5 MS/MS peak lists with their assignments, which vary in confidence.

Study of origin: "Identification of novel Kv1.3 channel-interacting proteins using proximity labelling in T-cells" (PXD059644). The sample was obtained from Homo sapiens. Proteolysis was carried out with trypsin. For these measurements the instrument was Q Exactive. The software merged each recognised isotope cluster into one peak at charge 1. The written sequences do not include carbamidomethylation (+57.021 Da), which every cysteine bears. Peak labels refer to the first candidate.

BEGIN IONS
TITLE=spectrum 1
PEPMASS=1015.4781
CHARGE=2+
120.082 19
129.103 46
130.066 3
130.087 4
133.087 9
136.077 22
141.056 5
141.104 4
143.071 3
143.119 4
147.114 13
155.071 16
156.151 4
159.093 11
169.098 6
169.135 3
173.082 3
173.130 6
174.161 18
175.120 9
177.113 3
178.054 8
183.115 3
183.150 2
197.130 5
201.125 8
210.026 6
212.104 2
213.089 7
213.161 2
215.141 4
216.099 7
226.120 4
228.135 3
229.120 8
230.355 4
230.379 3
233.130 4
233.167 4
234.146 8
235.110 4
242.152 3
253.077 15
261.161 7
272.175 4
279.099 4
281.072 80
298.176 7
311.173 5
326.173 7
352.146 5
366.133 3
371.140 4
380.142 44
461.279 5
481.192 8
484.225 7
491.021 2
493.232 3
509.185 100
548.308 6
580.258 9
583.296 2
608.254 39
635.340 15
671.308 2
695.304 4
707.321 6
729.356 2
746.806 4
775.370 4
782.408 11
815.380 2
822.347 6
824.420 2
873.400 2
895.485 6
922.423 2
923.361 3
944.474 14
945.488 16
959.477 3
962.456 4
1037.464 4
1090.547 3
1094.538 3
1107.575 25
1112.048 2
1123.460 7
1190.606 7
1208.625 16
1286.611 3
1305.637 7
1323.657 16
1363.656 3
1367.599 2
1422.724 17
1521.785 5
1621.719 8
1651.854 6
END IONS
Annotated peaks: -
Assignment: no peptide assigned

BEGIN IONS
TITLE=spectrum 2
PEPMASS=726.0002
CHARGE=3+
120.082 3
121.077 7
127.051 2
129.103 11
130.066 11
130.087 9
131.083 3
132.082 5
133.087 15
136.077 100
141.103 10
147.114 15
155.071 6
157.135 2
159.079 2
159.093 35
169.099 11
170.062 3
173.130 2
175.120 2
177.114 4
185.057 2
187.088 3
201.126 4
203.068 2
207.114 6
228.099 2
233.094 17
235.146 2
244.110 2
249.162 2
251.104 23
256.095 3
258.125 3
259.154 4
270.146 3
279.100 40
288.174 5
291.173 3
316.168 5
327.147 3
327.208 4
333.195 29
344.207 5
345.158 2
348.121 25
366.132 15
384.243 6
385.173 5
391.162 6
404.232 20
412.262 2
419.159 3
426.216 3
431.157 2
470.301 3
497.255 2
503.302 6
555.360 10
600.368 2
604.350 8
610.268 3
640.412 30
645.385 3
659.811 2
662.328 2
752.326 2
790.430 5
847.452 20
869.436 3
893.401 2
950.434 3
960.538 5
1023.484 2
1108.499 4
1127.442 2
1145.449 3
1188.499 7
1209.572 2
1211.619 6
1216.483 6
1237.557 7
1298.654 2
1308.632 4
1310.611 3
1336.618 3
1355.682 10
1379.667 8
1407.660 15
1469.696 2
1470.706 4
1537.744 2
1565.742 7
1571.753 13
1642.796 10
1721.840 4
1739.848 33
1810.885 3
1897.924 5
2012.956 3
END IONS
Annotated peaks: -
Assignment: not identified

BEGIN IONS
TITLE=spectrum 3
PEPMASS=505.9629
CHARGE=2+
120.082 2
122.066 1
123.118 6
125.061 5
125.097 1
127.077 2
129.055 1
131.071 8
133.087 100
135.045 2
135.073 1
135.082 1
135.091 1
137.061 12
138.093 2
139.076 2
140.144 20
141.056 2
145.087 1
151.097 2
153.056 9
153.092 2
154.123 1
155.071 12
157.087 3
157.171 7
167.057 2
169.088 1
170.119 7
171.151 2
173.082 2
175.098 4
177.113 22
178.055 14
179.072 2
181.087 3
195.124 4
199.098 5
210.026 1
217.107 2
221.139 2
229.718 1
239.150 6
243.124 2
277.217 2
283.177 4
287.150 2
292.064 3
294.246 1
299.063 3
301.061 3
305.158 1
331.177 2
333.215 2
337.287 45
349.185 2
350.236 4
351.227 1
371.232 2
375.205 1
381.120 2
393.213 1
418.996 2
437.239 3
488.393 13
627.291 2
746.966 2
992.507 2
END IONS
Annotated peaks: -
Assignment: no peptide assigned

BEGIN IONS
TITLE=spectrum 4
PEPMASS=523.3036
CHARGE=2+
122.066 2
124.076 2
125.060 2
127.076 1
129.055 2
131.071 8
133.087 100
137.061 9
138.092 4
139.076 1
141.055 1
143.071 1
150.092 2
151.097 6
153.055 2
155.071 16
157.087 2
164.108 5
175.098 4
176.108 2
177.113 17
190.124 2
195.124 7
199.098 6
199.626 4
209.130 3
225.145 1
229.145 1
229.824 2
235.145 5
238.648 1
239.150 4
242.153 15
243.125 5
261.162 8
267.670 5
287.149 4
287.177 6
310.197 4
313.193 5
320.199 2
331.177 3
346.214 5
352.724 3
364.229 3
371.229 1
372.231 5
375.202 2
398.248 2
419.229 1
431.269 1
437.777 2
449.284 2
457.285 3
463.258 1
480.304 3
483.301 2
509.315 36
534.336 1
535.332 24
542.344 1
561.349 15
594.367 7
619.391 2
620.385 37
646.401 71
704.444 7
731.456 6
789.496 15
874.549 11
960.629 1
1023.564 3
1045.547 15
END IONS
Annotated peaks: -
Assignment: unassigned

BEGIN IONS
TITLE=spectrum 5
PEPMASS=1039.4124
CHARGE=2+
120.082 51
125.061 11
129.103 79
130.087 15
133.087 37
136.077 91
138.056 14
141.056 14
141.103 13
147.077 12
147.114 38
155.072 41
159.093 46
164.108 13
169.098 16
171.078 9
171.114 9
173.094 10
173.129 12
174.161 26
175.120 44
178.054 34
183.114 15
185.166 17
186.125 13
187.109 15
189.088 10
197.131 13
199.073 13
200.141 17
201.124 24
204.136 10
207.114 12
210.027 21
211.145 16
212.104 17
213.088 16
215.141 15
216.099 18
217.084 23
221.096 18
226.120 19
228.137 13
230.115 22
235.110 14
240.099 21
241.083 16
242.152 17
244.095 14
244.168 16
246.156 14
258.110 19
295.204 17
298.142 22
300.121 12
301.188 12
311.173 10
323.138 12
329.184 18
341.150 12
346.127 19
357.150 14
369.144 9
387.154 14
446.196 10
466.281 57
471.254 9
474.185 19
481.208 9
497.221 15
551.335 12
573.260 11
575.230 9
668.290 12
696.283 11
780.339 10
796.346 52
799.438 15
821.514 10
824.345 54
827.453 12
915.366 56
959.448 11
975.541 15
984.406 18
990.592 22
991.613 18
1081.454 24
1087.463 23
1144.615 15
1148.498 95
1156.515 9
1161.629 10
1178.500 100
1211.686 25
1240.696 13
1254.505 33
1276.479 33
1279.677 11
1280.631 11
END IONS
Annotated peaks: -
Assignment: unidentified